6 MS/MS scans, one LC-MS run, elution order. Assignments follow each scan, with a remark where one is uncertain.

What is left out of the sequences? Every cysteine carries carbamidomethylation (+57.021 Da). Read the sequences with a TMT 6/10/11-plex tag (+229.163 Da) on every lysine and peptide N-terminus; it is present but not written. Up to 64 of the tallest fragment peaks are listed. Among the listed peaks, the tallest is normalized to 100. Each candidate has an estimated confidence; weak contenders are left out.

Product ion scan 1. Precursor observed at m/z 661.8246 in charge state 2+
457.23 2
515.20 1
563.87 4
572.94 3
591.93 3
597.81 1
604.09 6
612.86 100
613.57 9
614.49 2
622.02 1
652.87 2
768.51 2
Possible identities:
1) REPSS[Phospho]PQGR [leaning]
2) REPS[Phospho]SPQGR [doubtful]
The peaks do not settle the modification site.
Annotated peaks for the leading candidate: [(457.23, "y4"), (612.86, "p-H3PO4²⁺"), (652.87, "p-H2O²⁺"), (768.51, "b5-H3PO4")]

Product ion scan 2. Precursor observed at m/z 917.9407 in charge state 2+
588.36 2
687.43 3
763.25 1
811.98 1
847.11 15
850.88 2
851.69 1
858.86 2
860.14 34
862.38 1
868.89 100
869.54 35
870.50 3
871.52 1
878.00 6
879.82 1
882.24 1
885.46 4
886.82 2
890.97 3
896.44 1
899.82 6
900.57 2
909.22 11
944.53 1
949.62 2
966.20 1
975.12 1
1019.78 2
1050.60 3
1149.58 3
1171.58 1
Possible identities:
1) TSTS[Phospho]VTSVNQASTSR [doubtful]
2) TS[Phospho]TSVTSVNQASTSR [doubtful]
3) TST[Phospho]SVTSVNQASTSR [doubtful]
4) T[Phospho]STSVTSVNQASTSR [doubtful]
The peaks do not settle the modification site.
Annotated peaks for the leading candidate: [(588.36, "b4-H3PO4"), (687.43, "b5-H3PO4"), (868.89, "p-H3PO4²⁺"), (909.22, "p-H2O²⁺"), (949.62, "y9"), (1050.60, "y10"), (1149.58, "y11")]

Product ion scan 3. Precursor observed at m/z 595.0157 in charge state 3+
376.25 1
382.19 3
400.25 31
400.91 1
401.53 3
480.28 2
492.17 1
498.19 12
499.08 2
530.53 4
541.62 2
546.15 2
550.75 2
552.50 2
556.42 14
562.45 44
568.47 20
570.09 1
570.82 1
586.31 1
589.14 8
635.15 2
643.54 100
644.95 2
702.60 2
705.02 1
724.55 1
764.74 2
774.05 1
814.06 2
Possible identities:
1) ST[Phospho]PEKLNVK [leaning]
2) S[Phospho]TPEKLNVK [doubtful]
The peaks do not settle the modification site.
Annotated peaks for the leading candidate: [(400.25, "b2-H3PO4"), (498.19, "b2"), (499.08, "b2+i"), (530.53, "y5²⁺"), (541.62, "b5²⁺"), (562.45, "p-H3PO4³⁺"), (643.54, "y7²⁺")]

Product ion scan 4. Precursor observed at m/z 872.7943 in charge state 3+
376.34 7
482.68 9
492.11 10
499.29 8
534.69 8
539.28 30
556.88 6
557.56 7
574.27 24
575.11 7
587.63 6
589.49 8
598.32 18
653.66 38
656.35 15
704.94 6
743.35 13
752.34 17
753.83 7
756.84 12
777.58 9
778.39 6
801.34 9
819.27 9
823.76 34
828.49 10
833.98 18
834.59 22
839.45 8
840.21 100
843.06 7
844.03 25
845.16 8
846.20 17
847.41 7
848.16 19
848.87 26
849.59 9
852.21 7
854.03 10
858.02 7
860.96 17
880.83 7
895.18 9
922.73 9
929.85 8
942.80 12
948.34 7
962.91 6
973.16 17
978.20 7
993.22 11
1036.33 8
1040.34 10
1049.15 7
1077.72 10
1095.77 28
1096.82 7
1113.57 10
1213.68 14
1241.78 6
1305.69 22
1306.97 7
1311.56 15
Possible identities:
1) ALEQSHSLPLPTPSSTS[Phospho]PTK [tentative]
2) ALEQSHSLPLPTPS[Phospho]STSPTK [doubtful]
3) ALEQSHSLPLPTPSS[Phospho]TSPTK [doubtful]
4) ALEQSHSLPLPTPSST[Phospho]SPTK [doubtful]
The peaks do not settle the modification site.
Annotated peaks for the leading candidate: [(376.34, "y1"), (492.11, "b7²⁺"), (574.27, "y3"), (575.11, "y3+i"), (653.66, "b10²⁺"), (656.35, "y10²⁺"), (743.35, "b12-H2O²⁺"), (752.34, "b12²⁺ or y12-H2O²⁺"), (801.34, "b13²⁺"), (840.21, "p-H3PO4³⁺"), (973.16, "b17-H3PO4²⁺"), (1113.57, "y8"), (1213.68, "y10-H3PO4"), (1305.69, "b10"), (1311.56, "y10")]

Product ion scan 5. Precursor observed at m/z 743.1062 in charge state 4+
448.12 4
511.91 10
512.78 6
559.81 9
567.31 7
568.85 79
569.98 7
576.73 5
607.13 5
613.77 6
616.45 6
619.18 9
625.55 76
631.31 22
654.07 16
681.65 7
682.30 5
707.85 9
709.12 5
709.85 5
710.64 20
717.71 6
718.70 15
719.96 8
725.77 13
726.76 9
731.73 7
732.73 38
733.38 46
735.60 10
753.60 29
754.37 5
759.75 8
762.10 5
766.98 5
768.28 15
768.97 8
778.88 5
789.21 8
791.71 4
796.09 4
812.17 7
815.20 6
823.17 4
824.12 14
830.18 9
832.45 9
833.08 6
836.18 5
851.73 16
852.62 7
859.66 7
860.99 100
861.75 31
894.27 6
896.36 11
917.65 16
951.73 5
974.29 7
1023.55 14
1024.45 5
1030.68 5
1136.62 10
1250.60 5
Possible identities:
1) SSSCGDAELLGQATLPVGSPSRPMS[Phospho]R [tentative]
2) SSSCGDAELLGQATLPVGS[Phospho]PSRPMSR [tentative]
3) SSSCGDAELLGQATLPVGSPS[Phospho]RPMSR [doubtful]
The peaks do not settle the modification site.
Annotated peaks for the leading candidate: [(625.55, "b10²⁺"), (654.07, "b11²⁺"), (718.70, "p-H3PO4⁴⁺"), (732.73, "y13²⁺"), (753.60, "b13²⁺"), (812.17, "y16-H3PO4²⁺"), (832.45, "y15²⁺"), (851.73, "b15-H2O²⁺"), (917.65, "y17²⁺"), (974.29, "y18²⁺"), (1023.55, "b8"), (1024.45, "b8+i"), (1136.62, "b9"), (1250.60, "y11")]

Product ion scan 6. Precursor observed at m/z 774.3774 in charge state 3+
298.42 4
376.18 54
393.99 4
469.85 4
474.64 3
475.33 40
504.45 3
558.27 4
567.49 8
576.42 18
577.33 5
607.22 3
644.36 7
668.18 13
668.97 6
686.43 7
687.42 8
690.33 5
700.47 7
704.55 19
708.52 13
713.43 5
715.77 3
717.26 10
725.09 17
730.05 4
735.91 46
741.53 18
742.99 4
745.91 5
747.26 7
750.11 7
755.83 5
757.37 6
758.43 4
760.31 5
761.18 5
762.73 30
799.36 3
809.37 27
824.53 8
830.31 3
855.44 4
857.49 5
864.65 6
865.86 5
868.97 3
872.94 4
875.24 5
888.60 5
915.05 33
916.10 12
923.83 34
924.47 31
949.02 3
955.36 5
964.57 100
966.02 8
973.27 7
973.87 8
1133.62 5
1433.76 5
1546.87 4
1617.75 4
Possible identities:
1) GQGTAS[Phospho]PGS[Phospho]VSDLAQTVK [leaning]
2) GQGTAS[Phospho]PGSVS[Phospho]DLAQTVK [doubtful]
3) GQGT[Phospho]ASPGS[Phospho]VSDLAQTVK [doubtful]
The peaks do not settle the modification site.
Annotated peaks for the leading candidate: [(376.18, "y1"), (475.33, "y2"), (567.49, "b10-H3PO4²⁺"), (576.42, "y3"), (577.33, "y3+i"), (607.22, "b10-H2O²⁺"), (644.36, "b5"), (668.18, "b12-H3PO4²⁺"), (686.43, "y4-H2O"), (687.42, "y4-NH3"), (704.55, "y4"), (708.52, "b12-H2O²⁺"), (713.43, "b6-H3PO4"), (717.26, "b12²⁺"), (725.09, "b13-H3PO4²⁺"), (755.83, "y12²⁺"), (760.31, "b14-H3PO4²⁺"), (809.37, "b14²⁺"), (824.53, "b15-H3PO4²⁺"), (888.60, "y6"), (915.05, "b16-H2O²⁺"), (923.83, "b16²⁺"), (964.57, "b17-H2O²⁺"), (973.87, "b17²⁺"), (1133.62, "b10-H3PO4"), (1617.75, "b14")]

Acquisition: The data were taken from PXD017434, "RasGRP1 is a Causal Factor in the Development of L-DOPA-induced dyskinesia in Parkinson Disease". The sample is from Mus musculus. Sample conditions: material: striatum; treatment: L-DOPA; extract: phosphopeptide enrichment (Fe-NTA). Peptides were generated by digestion with trypsin. The peptide ions were fragmented by CID; the mass spectrometer was Orbitrap Fusion. Low-resolution MS/MS; allow 0.5 m/z on fragment masses.